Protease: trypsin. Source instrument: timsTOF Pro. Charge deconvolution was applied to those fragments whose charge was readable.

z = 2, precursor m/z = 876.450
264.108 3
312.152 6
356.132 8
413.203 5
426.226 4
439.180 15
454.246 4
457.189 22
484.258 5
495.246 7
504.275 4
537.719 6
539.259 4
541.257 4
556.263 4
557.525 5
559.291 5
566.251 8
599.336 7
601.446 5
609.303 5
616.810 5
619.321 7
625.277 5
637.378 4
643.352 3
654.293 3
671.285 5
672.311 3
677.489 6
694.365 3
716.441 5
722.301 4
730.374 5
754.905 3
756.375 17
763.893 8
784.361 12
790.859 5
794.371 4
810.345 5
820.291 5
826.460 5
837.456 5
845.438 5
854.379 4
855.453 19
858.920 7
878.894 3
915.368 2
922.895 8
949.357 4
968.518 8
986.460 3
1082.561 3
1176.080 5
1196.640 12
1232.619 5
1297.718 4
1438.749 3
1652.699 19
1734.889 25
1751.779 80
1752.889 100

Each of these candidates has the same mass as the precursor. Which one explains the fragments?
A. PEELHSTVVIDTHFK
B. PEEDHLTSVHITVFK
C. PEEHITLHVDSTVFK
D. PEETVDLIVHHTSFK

PEETVDLIVHHTSFK, listed as D. Matches (b and y ions) = 1 for A, 0 for B, 0 for C and 9 for D.

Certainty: 99%
Peaks accounted for: 439.180 b4-H2O+, 457.189 b4+, 556.263 b5+, 619.321 y5+, 671.285 b6+, 754.905 y13-NH3++, 756.375 y6+, 784.361 b7+, 855.453 y7+, 968.518 y8+, 1196.640 y10+